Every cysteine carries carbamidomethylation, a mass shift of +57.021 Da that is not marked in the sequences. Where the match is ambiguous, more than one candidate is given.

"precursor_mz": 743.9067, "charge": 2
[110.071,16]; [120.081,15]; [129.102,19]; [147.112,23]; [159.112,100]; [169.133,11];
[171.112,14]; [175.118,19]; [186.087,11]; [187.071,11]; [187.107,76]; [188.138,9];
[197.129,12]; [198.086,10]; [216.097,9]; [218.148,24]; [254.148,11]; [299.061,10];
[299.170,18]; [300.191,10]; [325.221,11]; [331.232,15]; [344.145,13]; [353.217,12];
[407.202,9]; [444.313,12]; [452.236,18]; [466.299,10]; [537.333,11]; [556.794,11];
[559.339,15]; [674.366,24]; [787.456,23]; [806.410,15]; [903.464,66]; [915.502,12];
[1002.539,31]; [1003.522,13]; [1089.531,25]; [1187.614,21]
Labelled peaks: {"129.102": "y1-H2O", "147.112": "y1", "159.112": "a2", "171.112": "int(LG)", "186.087": "int(GQ)", "187.107": "b2", "198.086": "int(QS-H2O)", "216.097": "int(QS)", "218.148": "y2", "299.170": "int(LGQ)", "300.191": "b3", "331.232": "y3", "344.145": "int(LDD)", "444.313": "y4", "556.794": "y10-H2O^2+", "559.339": "y5", "674.366": "y6", "787.456": "y7", "915.502": "y8", "1002.539": "y9", "1187.614": "y11"}
Top hit: SVLGQSQLDDLLAK
Certainty: 99%
Also possible: none
Formula: C64H111N17O23; Monoisotopic mass: 1485.8039 Da; Mass error: -3.4 ppm; Bonds covered: 11 of 13; Source protein: Protein QmcA (NITMOv2_0375, A0A0K2G754); Residues: 121-134; Measured neutral mass: 1485.799 Da; Order not shown by the fragments: S1-V2, G4-Q5

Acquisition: Material from Nitrospira moscoviensis was analysed. Recorded for this sample: run type: fraction series; strain: M-1; genome: NZ_CP011801.1; material: cells; medium: NOB mineral salts medium with nitrite; setting: membrane bioreactor, steady state; extract: soluble protein fraction, high pH reversed-phase fractionated; fraction: high pH fraction 8. For digestion, trypsin was used. Mass spectrometer used: Q Exactive.